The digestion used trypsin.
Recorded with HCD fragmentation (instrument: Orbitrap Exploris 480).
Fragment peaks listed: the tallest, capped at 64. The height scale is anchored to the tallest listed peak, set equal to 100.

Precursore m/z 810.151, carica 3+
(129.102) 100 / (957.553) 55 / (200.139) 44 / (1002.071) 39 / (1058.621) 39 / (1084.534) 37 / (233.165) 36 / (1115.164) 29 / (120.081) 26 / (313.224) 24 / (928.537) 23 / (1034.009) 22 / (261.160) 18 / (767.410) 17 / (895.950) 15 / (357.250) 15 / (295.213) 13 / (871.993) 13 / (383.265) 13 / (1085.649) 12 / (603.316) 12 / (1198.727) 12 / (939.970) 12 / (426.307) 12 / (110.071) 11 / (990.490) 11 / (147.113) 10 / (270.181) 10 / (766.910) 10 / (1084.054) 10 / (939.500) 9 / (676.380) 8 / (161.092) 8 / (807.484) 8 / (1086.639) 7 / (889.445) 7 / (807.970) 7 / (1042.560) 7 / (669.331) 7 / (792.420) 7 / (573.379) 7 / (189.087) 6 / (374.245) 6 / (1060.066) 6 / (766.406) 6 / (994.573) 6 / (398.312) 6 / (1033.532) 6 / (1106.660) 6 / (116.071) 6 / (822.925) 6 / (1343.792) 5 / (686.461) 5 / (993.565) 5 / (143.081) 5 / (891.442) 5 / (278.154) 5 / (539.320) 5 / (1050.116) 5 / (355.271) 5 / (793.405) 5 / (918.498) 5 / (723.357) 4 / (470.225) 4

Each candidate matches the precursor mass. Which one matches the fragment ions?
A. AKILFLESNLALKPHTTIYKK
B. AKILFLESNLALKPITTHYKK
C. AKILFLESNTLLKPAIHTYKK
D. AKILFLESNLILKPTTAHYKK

Best fit: C

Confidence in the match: firm
Fragment ions:
129.102,y1-H2O
957.553,y8
200.139,b2
1002.071,y17++
1058.621,y18++
1115.164,y19++
120.081,Imm-F
313.224,b3
928.537,y16++
261.160,y4-H2O++
295.213,b3-H2O
871.993,y15++
1085.649,y9
1198.727,y10
426.307,b4
110.071,Imm-H
147.113,y1
676.380,y5
573.379,b5
374.245,internal-ILF
398.312,a4
1343.792,b12
686.461,b6
993.565,y17-NH3++
539.320,y4
355.271,internal-KIL